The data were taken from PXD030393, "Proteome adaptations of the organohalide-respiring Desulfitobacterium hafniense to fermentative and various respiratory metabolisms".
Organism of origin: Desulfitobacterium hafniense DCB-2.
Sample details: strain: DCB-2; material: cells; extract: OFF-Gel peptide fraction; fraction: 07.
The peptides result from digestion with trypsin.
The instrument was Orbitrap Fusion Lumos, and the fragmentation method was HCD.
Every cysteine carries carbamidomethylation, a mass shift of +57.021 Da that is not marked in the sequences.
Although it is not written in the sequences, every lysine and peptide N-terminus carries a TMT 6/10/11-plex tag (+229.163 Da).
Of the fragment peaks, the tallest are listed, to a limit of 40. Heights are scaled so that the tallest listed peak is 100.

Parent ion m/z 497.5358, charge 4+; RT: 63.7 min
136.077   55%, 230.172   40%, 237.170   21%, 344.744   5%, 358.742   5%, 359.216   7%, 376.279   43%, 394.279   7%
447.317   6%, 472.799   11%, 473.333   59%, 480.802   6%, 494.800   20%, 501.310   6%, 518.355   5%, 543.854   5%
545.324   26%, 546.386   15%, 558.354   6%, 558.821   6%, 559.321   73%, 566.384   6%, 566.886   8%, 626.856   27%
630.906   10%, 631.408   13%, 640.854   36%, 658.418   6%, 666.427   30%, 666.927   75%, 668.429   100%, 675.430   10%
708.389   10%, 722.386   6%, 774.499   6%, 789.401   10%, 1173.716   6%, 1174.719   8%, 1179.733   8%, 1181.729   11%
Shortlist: {"TNKGEEYYAPK": "99%"}
Mass error: +5.5 ppm | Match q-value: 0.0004 | Protein: FAD-dependent protein C-terminal domain-containing protein (Dhaf_1155, B8G0Z9) | Location: 204-214 | Taxon: Desulfitobacterium hafniense | Neutral mass: 1986.114 Da | Order not fixed by the main ion series: T1-E5
Fragment assignments:
imm(Y)	136.077
intact tag	230.172
y2++	237.170
y1	376.279
y2	473.333
b5++	494.800
b6++	559.321
b7++	640.854
b8++	722.386